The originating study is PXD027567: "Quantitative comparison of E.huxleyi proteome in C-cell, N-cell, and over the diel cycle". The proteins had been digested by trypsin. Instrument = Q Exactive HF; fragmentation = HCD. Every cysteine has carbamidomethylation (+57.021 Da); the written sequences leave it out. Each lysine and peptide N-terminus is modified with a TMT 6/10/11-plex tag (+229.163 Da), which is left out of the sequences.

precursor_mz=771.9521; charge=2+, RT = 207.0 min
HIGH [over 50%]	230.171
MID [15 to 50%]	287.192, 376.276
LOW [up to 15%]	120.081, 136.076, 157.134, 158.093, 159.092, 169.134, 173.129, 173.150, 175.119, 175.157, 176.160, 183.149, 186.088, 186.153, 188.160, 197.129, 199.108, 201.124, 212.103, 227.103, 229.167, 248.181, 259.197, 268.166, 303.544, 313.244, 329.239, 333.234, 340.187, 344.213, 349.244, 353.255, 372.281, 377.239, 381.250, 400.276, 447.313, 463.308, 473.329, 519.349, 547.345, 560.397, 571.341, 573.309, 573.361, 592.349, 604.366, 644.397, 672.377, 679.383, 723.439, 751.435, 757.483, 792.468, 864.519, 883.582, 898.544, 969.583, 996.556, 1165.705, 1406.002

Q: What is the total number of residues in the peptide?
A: Its length is 10 residues.

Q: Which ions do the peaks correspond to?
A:
376.276	y1 +K
463.308	y2 +S
592.349	y3 +E
679.383	y4 +S
792.468	y5 +L
996.556	y7 +GF
287.192	b1 +G
400.276	b2 +L
547.345	b3 +F
604.366	b4 +G
751.435	b5 +F
864.519	b6 +L
259.197	a1
372.281	a2
519.349	a3
723.439	a5
120.081	imm. F
230.171	whole tag

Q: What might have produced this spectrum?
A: GLFGFLSESK
ID confidence: 0.99

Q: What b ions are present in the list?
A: b1, b2, b3, b4, b5 and b6.

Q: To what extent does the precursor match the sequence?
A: The calculated m/z comes out at 771.9502, for an error of +2.4 ppm.

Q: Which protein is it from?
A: Light harvesting protein (Lhcf14, R1EIA6), residues 205 to 214.

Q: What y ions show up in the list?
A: y1, y2, y3, y4, y5 and y7.